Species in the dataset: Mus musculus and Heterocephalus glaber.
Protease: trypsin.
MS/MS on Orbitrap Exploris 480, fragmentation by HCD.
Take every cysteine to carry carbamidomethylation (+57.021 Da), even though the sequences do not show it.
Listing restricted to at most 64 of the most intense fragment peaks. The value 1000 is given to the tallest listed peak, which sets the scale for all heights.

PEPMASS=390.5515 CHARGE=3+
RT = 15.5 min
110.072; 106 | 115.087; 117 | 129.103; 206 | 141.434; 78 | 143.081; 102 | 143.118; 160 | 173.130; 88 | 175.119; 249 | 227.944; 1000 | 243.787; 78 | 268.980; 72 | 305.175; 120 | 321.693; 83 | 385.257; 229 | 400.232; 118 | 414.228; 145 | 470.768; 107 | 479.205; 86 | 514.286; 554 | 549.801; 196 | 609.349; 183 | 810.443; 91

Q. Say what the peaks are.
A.
175.119 y1 +R
400.232 y3 +PQ
470.768 y8^2
514.286 y9^2 +S
549.801 y10^2 +A
143.081 b2 +AA
414.228 b5 +SLA
115.087 a2

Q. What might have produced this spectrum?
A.
  AASLAAREPQR (almost certain)